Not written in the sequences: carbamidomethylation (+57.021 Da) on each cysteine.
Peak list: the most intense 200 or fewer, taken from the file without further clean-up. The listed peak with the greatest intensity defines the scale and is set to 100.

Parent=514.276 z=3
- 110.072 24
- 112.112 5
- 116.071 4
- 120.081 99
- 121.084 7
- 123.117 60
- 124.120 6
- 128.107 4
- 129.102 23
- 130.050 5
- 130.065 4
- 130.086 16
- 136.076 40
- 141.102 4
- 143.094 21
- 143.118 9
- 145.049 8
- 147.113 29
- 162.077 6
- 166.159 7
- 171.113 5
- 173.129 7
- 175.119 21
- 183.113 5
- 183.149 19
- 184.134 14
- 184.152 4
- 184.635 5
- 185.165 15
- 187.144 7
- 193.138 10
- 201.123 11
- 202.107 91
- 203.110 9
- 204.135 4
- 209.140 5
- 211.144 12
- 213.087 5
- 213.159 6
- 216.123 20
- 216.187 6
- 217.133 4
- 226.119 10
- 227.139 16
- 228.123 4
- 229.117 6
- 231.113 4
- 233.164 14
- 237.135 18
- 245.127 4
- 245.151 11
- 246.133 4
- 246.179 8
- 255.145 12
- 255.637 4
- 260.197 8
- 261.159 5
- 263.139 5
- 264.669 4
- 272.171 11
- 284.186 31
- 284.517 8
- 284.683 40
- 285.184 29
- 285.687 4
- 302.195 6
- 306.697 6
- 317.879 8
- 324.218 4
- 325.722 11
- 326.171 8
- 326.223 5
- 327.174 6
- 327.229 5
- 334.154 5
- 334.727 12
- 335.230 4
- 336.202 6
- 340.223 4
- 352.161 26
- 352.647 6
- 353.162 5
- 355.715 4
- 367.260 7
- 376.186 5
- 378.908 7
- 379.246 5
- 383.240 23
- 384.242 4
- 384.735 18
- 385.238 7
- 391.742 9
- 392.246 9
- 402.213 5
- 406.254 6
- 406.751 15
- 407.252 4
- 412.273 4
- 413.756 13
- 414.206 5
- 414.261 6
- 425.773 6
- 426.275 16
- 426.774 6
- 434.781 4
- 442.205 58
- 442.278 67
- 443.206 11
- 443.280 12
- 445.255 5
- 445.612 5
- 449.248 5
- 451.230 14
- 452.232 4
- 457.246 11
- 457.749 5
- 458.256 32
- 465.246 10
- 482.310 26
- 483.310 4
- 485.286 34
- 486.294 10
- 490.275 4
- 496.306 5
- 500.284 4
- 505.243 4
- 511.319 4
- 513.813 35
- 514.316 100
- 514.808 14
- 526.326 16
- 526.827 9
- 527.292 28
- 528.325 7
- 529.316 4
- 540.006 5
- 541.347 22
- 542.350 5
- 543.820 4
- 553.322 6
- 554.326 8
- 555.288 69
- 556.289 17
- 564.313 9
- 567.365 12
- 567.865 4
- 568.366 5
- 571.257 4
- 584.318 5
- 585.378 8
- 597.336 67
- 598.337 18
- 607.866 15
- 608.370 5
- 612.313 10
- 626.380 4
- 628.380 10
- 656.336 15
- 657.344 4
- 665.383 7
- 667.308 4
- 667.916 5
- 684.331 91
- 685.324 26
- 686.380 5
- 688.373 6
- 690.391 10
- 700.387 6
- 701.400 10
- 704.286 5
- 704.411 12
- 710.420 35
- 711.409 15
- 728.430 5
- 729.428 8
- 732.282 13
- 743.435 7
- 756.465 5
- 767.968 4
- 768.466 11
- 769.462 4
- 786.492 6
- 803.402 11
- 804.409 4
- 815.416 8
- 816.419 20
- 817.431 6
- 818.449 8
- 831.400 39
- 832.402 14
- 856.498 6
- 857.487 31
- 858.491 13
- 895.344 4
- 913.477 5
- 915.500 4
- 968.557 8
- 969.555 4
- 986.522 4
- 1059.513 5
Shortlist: {"[+42.0106]-RENLEFIDVHVK": "likely"}
Fragment annotation: imm. F at 120.081, b5 at 684.331, b4 at 555.288, y5 at 597.336, b3 at 442.205, b6 at 831.400, y6 at 710.420, y7 at 857.487, y1 at 147.113, a4 at 527.292, internal DVH at 352.161, y4 at 482.310, imm. H at 110.072, y1-H2O at 129.102, y3 at 383.240, y5 isotope at 598.337, b4 isotope at 556.289, y1-NH3 at 130.086, a5 at 656.336, internal DVHV at 451.230, b6 isotope at 832.402, y7 isotope at 858.491, a6 at 803.402, b3 isotope at 443.206, internal IDVH at 465.246, y2 at 246.179, imm. F isotope at 121.084, internal VHV at 336.202, internal DVH isotope at 353.162, a3 at 414.206, b8 at 1059.513, internal FID at 376.186, b5-NH3 2+ at 334.154, y6 2+ at 355.715, a6 isotope at 804.409, a5 isotope at 657.344, y8 at 986.522, internal DVHV isotope at 452.232, y3 isotope at 384.242, b5-NH3 at 667.308, y4 isotope at 483.310

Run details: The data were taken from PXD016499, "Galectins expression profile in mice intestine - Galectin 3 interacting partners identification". Source species: Mus musculus. Experimental condition: strain: C57BL/6; material: jejunum enterocytes. The digestion used trypsin. Acquired with HCD fragmentation.